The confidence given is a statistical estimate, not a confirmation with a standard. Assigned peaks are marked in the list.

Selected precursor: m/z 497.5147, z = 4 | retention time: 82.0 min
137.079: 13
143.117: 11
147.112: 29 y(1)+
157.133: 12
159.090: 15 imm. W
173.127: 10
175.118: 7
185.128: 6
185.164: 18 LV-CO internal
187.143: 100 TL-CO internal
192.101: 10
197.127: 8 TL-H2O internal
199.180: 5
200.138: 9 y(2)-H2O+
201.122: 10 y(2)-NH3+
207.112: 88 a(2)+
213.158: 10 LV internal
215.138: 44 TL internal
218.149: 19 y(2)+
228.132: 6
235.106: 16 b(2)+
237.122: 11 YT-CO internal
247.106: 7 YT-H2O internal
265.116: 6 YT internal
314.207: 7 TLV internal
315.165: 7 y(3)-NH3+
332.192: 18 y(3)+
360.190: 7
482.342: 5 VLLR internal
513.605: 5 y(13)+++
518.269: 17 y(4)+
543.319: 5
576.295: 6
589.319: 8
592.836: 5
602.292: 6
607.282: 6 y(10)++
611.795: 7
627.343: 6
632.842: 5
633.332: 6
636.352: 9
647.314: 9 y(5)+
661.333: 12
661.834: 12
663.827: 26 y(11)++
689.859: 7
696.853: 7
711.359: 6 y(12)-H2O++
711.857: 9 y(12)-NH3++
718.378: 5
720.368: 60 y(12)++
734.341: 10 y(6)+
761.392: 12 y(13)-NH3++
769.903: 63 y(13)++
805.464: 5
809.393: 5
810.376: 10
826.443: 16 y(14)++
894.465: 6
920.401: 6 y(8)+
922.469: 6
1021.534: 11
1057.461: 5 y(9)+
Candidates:
1) AYTLVLLRHGESEWNAK - very high
PTMs: none; Chemical formula: C90H139N25O26; Precursor error: -1.3 ppm; Neutral mass: 1986.030 Da

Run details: Conditions of this sample: organism: Homo sapiens; material: dental calculus (archaeological). Digestion: trypsin. Fragmentation by HCD; spectra measured on Q Exactive Plus.